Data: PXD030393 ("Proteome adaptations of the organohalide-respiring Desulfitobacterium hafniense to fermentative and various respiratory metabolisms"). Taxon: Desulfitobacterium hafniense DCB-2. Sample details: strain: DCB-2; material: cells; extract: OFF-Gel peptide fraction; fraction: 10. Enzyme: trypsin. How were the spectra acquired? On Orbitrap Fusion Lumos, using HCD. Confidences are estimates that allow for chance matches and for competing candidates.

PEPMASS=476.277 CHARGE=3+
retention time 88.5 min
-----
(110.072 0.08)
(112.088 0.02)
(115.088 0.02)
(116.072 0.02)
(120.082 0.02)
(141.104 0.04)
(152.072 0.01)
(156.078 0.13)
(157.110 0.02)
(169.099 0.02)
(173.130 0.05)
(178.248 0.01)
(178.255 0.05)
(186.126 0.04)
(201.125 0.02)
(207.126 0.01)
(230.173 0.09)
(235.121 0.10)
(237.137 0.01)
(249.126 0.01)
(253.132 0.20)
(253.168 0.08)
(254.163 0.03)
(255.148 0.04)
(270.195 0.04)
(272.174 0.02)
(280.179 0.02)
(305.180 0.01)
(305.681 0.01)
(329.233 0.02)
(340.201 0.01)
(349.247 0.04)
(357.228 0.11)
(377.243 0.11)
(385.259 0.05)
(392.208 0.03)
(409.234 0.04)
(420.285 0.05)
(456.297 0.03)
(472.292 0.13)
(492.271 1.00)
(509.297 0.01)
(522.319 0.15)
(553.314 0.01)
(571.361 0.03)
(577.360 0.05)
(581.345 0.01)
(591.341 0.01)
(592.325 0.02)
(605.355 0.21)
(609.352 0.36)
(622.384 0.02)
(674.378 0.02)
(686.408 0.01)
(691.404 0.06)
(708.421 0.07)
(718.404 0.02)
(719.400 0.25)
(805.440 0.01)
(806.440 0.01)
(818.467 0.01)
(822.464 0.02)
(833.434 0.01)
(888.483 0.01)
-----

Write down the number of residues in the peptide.
It has 10 residues.

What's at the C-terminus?
Histidine, written H.

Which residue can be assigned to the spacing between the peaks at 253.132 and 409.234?
That is a gap of 156.102, so it matches arginine (R) (residue mass 156.101).

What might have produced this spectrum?
(tmt)-FDINVSLRPH
Confidence: high

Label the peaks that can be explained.
110.072	immonium H
112.088	immonium R-NH3
120.082	immonium F
156.078	y(1)
173.130	int SL-CO
201.125	int SL
230.173	intact tag
235.121	y(2)-H2O
253.132	y(2)
254.163	int RP
270.195	int LR
305.180	y(5) 2+
349.247	a(1)
357.228	int SLR
377.243	b(1)
392.208	y(3)-NH3
409.234	y(3)
456.297	int VSLR
492.271	b(2)
522.319	y(4)
577.360	a(3)
591.341	y(5)-H2O
592.325	y(5)-NH3
605.355	b(3)
609.352	y(5)
691.404	a(4)
708.421	y(6)
719.400	b(4)
805.440	y(7)-NH3
818.467	b(5)
822.464	y(7)
888.483	b(6)-NH3

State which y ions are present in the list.
y1, y2, y3, y4, y5, y6 and y7.

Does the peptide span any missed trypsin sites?
No site was missed.

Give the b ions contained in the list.
b1, b2, b3, b4 and b5.

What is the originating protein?
Aspartyl/glutamyl-tRNA(Asn/Gln) amidotransferase subunit B (gatB, B8FP47), residues 201 to 210.